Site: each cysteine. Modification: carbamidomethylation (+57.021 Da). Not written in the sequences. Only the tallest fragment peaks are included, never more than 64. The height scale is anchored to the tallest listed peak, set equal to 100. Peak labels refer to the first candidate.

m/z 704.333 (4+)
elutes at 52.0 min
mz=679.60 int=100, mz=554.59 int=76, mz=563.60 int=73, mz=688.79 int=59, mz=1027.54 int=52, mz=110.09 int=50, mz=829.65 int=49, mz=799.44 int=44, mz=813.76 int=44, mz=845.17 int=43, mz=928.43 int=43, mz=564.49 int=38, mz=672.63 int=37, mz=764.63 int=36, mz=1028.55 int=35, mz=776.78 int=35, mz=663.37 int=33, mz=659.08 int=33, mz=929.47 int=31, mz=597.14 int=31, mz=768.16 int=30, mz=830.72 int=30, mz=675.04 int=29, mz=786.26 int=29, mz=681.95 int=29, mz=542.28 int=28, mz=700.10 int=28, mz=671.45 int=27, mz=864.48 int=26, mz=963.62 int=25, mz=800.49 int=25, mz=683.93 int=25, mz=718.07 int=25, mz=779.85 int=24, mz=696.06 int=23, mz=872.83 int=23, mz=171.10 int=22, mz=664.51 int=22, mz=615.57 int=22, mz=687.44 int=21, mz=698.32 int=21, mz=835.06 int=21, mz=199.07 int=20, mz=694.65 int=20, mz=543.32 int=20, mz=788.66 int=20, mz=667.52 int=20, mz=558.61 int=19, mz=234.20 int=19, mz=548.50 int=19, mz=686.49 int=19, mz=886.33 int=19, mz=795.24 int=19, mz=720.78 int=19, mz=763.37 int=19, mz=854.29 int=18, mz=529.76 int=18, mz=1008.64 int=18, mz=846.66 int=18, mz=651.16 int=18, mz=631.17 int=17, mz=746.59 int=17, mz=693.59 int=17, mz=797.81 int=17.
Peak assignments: 1027.54 (y8), 110.09 (immonium H), 829.65 (y14++), 799.44 (y6), 845.17 (b16++), 928.43 (y7), 1028.55 (y8 M+1), 776.78 (b15++), 929.47 (y7 M+1), 542.28 (y4), 700.10 (prec-H2O++++), 671.45 (y5), 800.49 (y6 M+1), 171.10 (a2), 835.06 (y22+++), 199.07 (b2), 1008.64 (b19++)
Suggested sequence: TPNFGM[Oxidation]AATHIHGSLHVVEQEGM[Oxidation]YR
Confidence: 99%
Other contenders: none in contention
Modified residues: oxidation on M6 and oxidation on M23; Theoretical neutral mass: 2813.3014 Da; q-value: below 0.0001; Protein: Myosin-B/C (O00936); Protein positions: 986-1010; Neutral mass: 2813.303 Da; Stretches of unproven order: T1-P2, F4-I11, H12-L15, G22-R25

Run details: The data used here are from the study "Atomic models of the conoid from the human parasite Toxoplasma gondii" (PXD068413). Source organism: Toxoplasma gondii. Proteolysis was carried out with trypsin. The peptides were measured on Orbitrap Eclipse. Fragment m/z values are accurate only to about 0.5.